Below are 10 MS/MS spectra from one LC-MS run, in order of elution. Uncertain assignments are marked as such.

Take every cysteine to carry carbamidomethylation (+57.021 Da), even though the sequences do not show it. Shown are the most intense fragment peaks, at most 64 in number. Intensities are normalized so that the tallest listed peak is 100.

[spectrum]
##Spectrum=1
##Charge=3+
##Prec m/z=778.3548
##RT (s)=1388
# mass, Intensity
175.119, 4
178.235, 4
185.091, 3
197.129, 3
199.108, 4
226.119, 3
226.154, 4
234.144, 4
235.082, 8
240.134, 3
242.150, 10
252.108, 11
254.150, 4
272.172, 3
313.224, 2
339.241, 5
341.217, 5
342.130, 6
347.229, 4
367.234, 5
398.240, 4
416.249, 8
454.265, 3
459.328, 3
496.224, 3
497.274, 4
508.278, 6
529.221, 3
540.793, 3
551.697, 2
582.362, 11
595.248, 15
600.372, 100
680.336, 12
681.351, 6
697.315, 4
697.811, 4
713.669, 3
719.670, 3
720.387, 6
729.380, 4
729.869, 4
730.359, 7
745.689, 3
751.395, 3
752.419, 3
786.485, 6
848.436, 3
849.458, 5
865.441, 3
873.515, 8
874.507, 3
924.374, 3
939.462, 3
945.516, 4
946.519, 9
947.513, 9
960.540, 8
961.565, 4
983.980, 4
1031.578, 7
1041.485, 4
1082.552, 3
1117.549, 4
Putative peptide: NHPGSDTS(ph)PEAEASSGGGGVALKK
Conf.: about even
Other candidates: NHPGS(ph)DTSPEAEASSGGGGVALKK (less likely); NHPGSDT(ph)SPEAEASSGGGGVALKK (less likely)
The fragments leave the site open.
Annotation (first sequence): y4 = 459.328, y9 = 786.485, y10 = 873.515, y11 = 960.540, y12 = 1031.578, y16^2 = 729.380, y22^2 = 1041.485, b2 = 252.108, b10^2 = 551.697, y16-H2O^2 = 720.387, b2-NH3 = 235.082, p-H3PO4^3 = 745.689

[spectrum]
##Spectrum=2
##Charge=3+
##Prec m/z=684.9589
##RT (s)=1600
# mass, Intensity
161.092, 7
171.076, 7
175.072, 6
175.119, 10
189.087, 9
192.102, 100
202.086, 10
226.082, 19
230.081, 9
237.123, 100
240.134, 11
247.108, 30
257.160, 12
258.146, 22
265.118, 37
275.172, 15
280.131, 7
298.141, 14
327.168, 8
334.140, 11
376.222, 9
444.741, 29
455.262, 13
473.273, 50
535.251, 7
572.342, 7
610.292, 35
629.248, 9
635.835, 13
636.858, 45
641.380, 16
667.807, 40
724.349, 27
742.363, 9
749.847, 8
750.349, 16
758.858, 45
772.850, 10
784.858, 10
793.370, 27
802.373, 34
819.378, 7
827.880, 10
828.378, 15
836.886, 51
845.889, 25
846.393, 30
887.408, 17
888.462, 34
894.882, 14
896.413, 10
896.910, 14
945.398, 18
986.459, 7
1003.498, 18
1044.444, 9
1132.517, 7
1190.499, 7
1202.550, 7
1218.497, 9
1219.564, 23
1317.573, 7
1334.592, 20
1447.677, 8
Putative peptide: YTSSS(ph)LDSEDCRVPTQK
Conf.: highly likely
Other candidates: YTSS(ph)SLDSEDCRVPTQK (less likely)
The fragments leave the site open.
Annotation (first sequence): y2 = 275.172, y3 = 376.222, y4 = 473.273, y5 = 572.342, y7 = 888.462, y7^2 = 444.741, y8 = 1003.498, y10 = 1219.564, y10^2 = 610.292, y11 = 1334.592, y11^2 = 667.807, y12 = 1447.677, y12^2 = 724.349, y15^2 = 894.882, y16^2 = 945.398, b2 = 265.118, y2-H2O = 257.160, y2-NH3 = 258.146, y4-H2O = 455.262, y8-NH3 = 986.459, y10-NH3 = 1202.550, y11-NH3 = 1317.573, y13-H3PO4^2 = 758.858, y14-H3PO4^2 = 802.373, y15-H3PO4^2 = 845.889, y16-H3PO4^2 = 896.413, b2-H2O = 247.108, b3-H2O = 334.140, a2 = 237.123, int TS-CO = 161.092, int TS-H2O = 171.076, int SS = 175.072, int TS = 189.087, int PTQ = 327.168, y15-H3PO4^2+i = 846.393, y16-H3PO4^2+i = 896.910

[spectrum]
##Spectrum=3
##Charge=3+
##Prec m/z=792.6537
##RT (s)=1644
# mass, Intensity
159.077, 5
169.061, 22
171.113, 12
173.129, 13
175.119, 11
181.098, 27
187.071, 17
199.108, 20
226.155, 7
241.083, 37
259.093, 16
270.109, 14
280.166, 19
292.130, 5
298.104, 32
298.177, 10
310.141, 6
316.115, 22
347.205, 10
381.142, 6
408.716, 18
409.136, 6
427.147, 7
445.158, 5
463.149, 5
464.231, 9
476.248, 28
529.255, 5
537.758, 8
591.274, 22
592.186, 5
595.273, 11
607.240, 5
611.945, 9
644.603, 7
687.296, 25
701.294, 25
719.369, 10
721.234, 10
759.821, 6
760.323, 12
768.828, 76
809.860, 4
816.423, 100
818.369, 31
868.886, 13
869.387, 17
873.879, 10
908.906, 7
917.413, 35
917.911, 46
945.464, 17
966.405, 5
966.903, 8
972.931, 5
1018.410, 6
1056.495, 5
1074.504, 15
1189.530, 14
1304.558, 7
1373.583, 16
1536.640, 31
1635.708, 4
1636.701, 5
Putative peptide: EGEEPTVYS(ph)DDEEPKDETAR
Conf.: almost certain
Annotation: y1 = 175.119, y3 = 347.205, y4 = 476.248, y5 = 591.274, y6 = 719.369, y7 = 816.423, y7^2 = 408.716, y8 = 945.464, y9 = 1074.504, y9^2 = 537.758, y10 = 1189.530, y10^2 = 595.273, y11 = 1304.558, y16^2 = 966.405, b2 = 187.071, b3 = 316.115, b4 = 445.158, y8-H2O^2 = 464.231, y9-H2O = 1056.495, y12-H3PO4 = 1373.583, y12-H3PO4^2 = 687.296, y13-H3PO4 = 1536.640, y13-H3PO4^2 = 768.828, y14-H3PO4 = 1635.708, y14-H3PO4^2 = 818.369, y15-H3PO4^2 = 868.886, y16-H3PO4^2 = 917.413, b2-H2O = 169.061, b3-H2O = 298.104, b4-H2O = 427.147, a2 = 159.077, int PT-CO = 171.113, int PT-H2O = 181.098, int PT = 199.108, int PK = 226.155, int EE-H2O = 241.083, int EE = 259.093, int PTV-H2O = 280.166, int PTV = 298.177, y15-H3PO4^2+i = 869.387, y16-H3PO4^2+i = 917.911, y16^2+i = 966.903, y14-H3PO4+i = 1636.701

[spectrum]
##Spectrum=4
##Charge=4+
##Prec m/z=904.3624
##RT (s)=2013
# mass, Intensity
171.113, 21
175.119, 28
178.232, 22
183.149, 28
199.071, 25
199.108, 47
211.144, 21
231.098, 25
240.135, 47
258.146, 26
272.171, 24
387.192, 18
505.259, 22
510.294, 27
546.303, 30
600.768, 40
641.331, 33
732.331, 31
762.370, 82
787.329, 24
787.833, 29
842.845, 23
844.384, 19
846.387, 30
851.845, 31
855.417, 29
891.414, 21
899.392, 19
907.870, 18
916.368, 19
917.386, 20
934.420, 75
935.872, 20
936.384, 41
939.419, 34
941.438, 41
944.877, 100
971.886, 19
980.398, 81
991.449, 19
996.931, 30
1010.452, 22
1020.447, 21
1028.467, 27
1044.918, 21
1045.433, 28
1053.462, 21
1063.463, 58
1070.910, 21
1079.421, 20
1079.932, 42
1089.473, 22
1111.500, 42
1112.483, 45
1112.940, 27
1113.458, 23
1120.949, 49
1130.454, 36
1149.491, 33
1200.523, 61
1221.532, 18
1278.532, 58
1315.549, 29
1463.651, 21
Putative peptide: TPTPLMANDSTETS(ph)EAGEEEEDHEGDSENKER
Conf.: more likely than not
Other candidates: TPTPLMANDSTET(ph)SEAGEEEEDHEGDSENKER (less likely); TPTPLMANDS(ph)TETSEAGEEEEDHEGDSENKER (less likely); TPTPLMANDST(ph)ETSEAGEEEEDHEGDSENKER (less likely)
The fragments leave the site open.
Annotation (first sequence): y1 = 175.119, y4 = 546.303, y6 = 762.370, y8 = 934.420, y9 = 1063.463, y10 = 1200.523, y10^2 = 600.768, y11 = 1315.549, y13^2 = 787.329, y14^2 = 851.845, y15^2 = 916.368, y16^2 = 944.877, y17^2 = 980.398, y18^2 = 1044.918, b2 = 199.108, b5 = 510.294, b6 = 641.331, b9 = 941.438, b10 = 1028.467, y8-NH3 = 917.386, y14-H2O^2 = 842.845, y16-H2O^2 = 935.872, y17-NH3^2 = 971.886, y19-H3PO4^2 = 1079.421, b10-H2O = 1010.452, b11-H2O = 1111.500, b11-NH3 = 1112.483, a2 = 171.113, int PL-CO = 183.149, int PL = 211.144, int TE = 231.098, int KE-H2O = 240.135, int KE = 258.146, y13^2+i = 787.833, y19-H3PO4^2+i = 1079.932

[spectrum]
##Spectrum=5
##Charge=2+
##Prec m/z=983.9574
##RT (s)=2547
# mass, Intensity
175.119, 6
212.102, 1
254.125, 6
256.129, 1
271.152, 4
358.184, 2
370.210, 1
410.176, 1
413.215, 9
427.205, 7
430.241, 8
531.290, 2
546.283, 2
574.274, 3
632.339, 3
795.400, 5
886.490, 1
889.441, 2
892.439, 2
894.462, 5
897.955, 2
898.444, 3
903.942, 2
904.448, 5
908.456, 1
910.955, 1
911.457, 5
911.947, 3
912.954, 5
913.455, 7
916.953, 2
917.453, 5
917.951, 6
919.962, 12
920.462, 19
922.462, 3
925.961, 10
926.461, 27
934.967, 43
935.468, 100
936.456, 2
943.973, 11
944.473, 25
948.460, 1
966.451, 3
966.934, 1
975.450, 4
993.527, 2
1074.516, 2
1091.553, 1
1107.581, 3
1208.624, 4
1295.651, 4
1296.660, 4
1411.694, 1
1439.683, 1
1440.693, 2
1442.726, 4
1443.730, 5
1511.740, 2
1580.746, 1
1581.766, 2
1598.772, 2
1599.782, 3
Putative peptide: NRSS(ph)FSTNVVYTTPGTR
Conf.: highly likely
Annotation: y1 = 175.119, y4 = 430.241, y5 = 531.290, y6 = 632.339, y7 = 795.400, y8 = 894.462, y9 = 993.527, y10 = 1107.581, y11 = 1208.624, y12 = 1295.651, y13 = 1442.726, b2 = 271.152, b3 = 358.184, y4-NH3 = 413.215, y14-H3PO4 = 1511.740, y15-H3PO4 = 1598.772, b2-NH3 = 254.125, b4-H3PO4 = 427.205, b5-H3PO4 = 574.274, b13-H3PO4 = 1439.683, p-H3PO4^2 = 934.967, p-NH3^2 = 975.450, int TPG = 256.129, y12+i = 1296.660, b13-H3PO4+i = 1440.693, y13+i = 1443.730, y15-H3PO4+i = 1599.782

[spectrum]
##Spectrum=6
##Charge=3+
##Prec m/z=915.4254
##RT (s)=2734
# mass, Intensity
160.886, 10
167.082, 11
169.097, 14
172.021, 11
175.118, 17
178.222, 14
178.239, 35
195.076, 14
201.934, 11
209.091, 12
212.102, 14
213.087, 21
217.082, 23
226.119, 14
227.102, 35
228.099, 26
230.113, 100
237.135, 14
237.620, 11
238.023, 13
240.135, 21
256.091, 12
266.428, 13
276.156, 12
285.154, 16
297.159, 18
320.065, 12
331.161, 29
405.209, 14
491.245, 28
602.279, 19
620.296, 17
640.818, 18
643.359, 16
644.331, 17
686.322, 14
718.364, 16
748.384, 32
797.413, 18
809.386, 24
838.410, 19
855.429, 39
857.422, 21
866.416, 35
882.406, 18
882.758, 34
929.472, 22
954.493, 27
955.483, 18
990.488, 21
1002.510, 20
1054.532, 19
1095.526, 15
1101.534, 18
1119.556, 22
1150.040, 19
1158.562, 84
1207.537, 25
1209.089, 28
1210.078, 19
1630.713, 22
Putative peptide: TQTPSETRDIS(ph)ISEEEIKESQEK
Conf.: less likely
Other candidates: TQTPS(ph)ETRDISISEEEIKESQEK (less likely); TQTPSETRDISIS(ph)EEEIKESQEK (less likely); TQTPSET(ph)RDISISEEEIKESQEK (less likely)
The fragments leave the site open.
Annotation (first sequence): y2 = 276.156, y4 = 491.245, y5 = 620.296, y6 = 748.384, y9 = 1119.556, y20^2 = 1207.537, b2 = 230.113, b3 = 331.161, y5-H2O = 602.279, y9-H2O = 1101.534, y19-H2O^2 = 1150.040, y20-H3PO4^2 = 1158.562, y21-H3PO4^2 = 1209.089, b2-H2O = 212.102, b2-NH3 = 213.087, p-H3PO4^3 = 882.758

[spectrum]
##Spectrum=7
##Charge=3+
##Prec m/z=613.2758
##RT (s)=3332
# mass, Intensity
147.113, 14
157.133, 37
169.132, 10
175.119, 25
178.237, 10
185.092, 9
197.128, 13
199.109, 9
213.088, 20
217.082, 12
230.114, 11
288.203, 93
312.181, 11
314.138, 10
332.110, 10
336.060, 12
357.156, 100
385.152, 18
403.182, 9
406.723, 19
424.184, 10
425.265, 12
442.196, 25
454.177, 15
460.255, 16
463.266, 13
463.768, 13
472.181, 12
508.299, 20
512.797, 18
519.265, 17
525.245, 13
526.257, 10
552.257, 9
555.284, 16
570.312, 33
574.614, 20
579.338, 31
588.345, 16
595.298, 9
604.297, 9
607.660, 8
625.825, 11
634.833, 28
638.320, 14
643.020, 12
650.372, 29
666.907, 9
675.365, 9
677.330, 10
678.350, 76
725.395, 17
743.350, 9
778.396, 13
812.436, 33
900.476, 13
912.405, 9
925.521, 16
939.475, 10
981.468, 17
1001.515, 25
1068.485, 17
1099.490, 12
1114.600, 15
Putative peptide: (pyro)-QGS(ph)FSEDVISHKGDLR
Conf.: almost certain
Annotation: y1 = 175.119, y2 = 288.203, y4 = 460.255, y5 = 588.345, y6 = 725.395, y7 = 812.436, y7^2 = 406.723, y8 = 925.521, y8^2 = 463.266, y9^2 = 512.797, y10^2 = 570.312, y11^2 = 634.833, y12^2 = 678.350, b3 = 336.060, y11-H2O^2 = 625.825, b4-H3PO4 = 385.152, b5-H3PO4 = 472.181, int SED = 332.110, y8^2+i = 463.768

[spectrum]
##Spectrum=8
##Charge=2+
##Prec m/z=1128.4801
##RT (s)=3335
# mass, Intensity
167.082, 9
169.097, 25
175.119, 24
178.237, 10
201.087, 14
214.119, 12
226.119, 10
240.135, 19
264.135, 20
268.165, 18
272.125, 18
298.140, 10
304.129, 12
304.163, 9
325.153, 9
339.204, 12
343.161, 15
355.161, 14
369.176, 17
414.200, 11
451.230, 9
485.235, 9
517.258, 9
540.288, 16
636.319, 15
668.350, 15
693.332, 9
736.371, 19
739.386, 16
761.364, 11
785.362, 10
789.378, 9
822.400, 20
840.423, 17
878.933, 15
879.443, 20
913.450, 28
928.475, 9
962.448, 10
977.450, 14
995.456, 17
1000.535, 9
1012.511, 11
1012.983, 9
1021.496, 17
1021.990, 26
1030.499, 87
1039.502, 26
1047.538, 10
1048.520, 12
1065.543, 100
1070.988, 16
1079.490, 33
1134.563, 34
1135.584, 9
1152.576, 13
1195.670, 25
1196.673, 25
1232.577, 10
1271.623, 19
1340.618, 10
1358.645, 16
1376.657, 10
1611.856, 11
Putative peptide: SFS(ph)LGDLSHS(ph)PQTAQHVER
Conf.: highly likely
Other candidates: S(ph)FSLGDLSHS(ph)PQTAQHVER (less likely)
The fragments leave the site open.
Annotation (first sequence): y1 = 175.119, y2 = 304.163, y4 = 540.288, y5 = 668.350, y6 = 739.386, y9 = 1065.543, y13^2 = 785.362, y9-H2O = 1047.538, y9-NH3 = 1048.520, y10-H3PO4 = 1134.563, y11-H3PO4 = 1271.623, y11-H3PO4^2 = 636.319, y12-H3PO4 = 1358.645, y13-H3PO4^2 = 736.371, y15-H3PO4^2 = 822.400, y16-H3PO4^2 = 878.933, y17-H3PO4^2 = 962.448, b3-H3PO4 = 304.129, b8-H3PO4 = 789.378, p-H3PO4^2 = 1079.490

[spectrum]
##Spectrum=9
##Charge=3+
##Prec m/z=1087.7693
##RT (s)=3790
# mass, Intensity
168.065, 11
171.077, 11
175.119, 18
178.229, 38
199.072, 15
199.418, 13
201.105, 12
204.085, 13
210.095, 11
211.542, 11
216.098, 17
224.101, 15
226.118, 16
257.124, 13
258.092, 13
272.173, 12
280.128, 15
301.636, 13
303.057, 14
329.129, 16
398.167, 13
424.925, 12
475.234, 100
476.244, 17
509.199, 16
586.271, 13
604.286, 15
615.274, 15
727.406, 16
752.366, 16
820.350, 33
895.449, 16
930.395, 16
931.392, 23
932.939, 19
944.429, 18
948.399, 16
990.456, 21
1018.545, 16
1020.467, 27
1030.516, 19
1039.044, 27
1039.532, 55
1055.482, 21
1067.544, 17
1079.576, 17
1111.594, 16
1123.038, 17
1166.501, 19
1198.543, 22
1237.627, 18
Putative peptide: EGTQQAS(ph)EGYFSQSQEEEFAQSEEPCAK
Conf.: less likely
Other candidates: EGTQQASEGYFS(ph)QSQEEEFAQSEEPCAK (less likely); EGTQQASEGYFSQS(ph)QEEEFAQSEEPCAK (less likely); EGTQQASEGY(ph)FSQSQEEEFAQSEEPCAK (less likely)
The fragments leave the site open.
Annotation (first sequence): y4 = 475.234, y5 = 604.286, y7 = 820.350, y8 = 948.399, y10 = 1166.501, b6 = 615.274, y5-H2O = 586.271, y8-H2O = 930.395, y8-NH3 = 931.392, b4-H2O = 398.167, int PCA = 329.129

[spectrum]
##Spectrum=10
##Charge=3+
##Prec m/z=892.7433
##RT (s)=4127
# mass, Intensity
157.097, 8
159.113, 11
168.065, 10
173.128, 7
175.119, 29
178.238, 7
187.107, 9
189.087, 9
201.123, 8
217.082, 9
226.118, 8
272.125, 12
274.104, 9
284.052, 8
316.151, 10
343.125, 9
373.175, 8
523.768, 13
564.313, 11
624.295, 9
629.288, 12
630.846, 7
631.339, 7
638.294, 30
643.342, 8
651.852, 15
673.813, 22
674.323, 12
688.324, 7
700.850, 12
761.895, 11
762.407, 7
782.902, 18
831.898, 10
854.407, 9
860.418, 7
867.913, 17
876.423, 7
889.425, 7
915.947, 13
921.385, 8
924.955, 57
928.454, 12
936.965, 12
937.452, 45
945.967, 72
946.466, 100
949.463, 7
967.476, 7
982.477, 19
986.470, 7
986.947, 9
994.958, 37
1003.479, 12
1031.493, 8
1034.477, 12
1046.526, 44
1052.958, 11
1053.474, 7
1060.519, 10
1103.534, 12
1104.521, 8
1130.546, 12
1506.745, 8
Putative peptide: VGDTSLDPNDFDFTVTGRGSPS(ph)RR
Conf.: less likely
Other candidates: VGDTSLDPNDFDFTVTGRGS(ph)PSRR (less likely); VGDTSLDPNDFDFT(ph)VTGRGSPSRR (less likely); VGDTSLDPNDFDFTVT(ph)GRGSPSRR (less likely)
The fragments leave the site open.
Annotation (first sequence): y1 = 175.119, y12^2 = 700.850, y14^2 = 831.898, y15^2 = 889.425, y17^2 = 994.958, b2 = 157.097, b3 = 272.125, b4 = 373.175, b7 = 688.324, y12-H3PO4^2 = 651.852, y14-H3PO4^2 = 782.902, y17-H3PO4^2 = 945.967, y18-H3PO4^2 = 1003.479, y20-H3PO4^2 = 1103.534, int GDT = 274.104, int SLD = 316.151, y17-H3PO4^2+i = 946.466

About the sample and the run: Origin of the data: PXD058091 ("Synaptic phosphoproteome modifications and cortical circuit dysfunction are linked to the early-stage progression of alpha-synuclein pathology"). Sampled organism(s): Mus musculus. Mice were injected in the cortex or striatum with mouse alpha-synuclein preformed fibrils (PFFs) or monomeric alpha-synuclein as control to model early synucleinopathy. Phosphoproteomics of sensorimotor cortex homogenates 3 months post-injection compares PFF- versus monomer-injected animals for each injection site. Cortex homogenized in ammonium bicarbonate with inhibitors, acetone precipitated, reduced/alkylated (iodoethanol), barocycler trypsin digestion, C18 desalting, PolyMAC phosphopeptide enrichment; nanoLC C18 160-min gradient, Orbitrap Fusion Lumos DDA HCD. Experimental condition: strain: C57; material: sensorimotor cortex homogenate; treatment: monomeric alpha-synuclein (control); time: 3 months post-injection; extract: phosphopeptide enrichment (PolyMAC). Protease used: trypsin. These are HCD spectra acquired on Orbitrap Fusion Lumos.